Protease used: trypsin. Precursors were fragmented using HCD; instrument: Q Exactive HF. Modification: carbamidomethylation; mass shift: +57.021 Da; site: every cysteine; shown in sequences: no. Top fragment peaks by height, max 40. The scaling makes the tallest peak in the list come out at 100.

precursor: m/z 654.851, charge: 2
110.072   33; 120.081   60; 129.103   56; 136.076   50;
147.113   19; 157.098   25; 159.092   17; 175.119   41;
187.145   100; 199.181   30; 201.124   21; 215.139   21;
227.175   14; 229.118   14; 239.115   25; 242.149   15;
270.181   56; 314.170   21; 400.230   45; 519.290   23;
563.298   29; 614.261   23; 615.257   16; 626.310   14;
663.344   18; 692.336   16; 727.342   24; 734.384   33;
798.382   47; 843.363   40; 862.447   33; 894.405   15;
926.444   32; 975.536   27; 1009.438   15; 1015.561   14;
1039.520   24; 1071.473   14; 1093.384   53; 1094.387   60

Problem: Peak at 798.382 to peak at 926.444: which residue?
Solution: The observed gap, 128.062, agrees with the residue mass of glutamine (Q), 128.059.

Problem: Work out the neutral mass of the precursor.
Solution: Applying (m/z − 1.00728) × 2 yields 1307.687 Da.

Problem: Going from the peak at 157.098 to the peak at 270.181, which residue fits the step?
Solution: Gap: 113.083 | Match: leucine or isoleucine (L/I) | Residue mass: 113.084

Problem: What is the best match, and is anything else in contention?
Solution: GVILQALEM[+15.9949]YR (confidence 99%)

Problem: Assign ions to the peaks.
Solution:
y1	175.119
y4	614.261
y5	727.342
y6	798.382
y7	926.444
y8	1039.520
b2	157.098
b3	270.181
y5-CH4SO	663.344
y6-CH4SO	734.384
y7-CH4SO	862.447
a2	129.103
internal ALE	314.170
imm Y	136.076
Another precursor seems to contribute: THGFDGLDLDWEYPGSR, 3+, precursor 655.63. Ions: b2 239.115, b6 615.257, b8 843.363, y8 1009.438, b10 1071.473